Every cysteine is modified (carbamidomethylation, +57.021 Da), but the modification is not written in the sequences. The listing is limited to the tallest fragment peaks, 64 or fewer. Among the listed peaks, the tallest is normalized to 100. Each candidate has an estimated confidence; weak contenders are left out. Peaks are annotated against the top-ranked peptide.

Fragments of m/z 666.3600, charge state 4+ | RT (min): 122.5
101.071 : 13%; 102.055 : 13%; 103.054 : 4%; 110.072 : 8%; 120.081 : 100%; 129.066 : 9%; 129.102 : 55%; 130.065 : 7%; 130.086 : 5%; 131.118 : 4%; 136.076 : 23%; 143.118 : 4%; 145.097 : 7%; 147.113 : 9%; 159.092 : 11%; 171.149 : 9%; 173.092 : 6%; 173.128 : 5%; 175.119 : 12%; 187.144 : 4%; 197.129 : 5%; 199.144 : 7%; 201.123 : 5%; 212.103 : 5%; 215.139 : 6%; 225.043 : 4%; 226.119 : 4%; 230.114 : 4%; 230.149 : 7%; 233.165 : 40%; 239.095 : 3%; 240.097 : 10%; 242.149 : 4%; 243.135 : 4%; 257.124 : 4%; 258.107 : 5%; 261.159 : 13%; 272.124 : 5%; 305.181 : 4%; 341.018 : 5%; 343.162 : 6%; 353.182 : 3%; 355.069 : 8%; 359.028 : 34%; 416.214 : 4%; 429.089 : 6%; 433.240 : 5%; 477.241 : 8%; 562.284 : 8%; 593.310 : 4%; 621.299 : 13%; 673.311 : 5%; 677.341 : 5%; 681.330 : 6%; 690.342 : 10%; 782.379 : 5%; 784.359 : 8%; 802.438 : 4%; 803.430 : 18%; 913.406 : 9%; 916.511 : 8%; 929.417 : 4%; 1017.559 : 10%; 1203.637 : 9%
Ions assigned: 147.113 -> y_1, 305.181 -> y_3, 433.240 -> y_4, 562.284 -> y_5, 690.342 -> y_6, 803.430 -> y_7, 916.511 -> y_8, 1017.559 -> y_9, 1203.637 -> y_10, 261.159 -> b_2, 129.102 -> y_1-H2O, 130.086 -> y_1-NH3, 230.149 -> y_2-H2O, 416.214 -> y_4-NH3, 673.311 -> y_6-NH3, 233.165 -> a_2, 187.144 -> int TL-CO, 197.129 -> int TL-H2O, 215.139 -> int TL, 230.114 -> int EQ-CO, 240.097 -> int EQ-H2O, 242.149 -> int LQ, 243.135 -> int LE, 257.124 -> int QQ, 258.107 -> int EQ, 101.071 -> Q immonium, 102.055 -> E immonium, 120.081 -> F immonium, 159.092 -> W immonium
Candidate sequences:
  FLEQQN(deam)KVLETKWTLLQEQGTK: 0.25
  FLEQ(deam)QNKVLETKWTLLQEQGTK: 0.20
  FLEQQ(deam)NKVLETKWTLLQEQGTK: 0.20
  FLEQQNKVLETKWTLLQEQGTK at M+1: 0.20
Species: Homo sapiens
Precursor neutral mass: 2661.411 Da

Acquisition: Sample source (organism): Homo sapiens. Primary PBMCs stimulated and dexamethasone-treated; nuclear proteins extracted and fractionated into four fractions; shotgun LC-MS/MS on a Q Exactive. The sample: material: peripheral blood mononuclear cells; treatment: inflammatory stimulation plus dexamethasone; extract: nuclear proteins; method: Q Exactive LC-MS/MS. Proteolytic enzyme: trypsin. Ion dissociation was performed by HCD.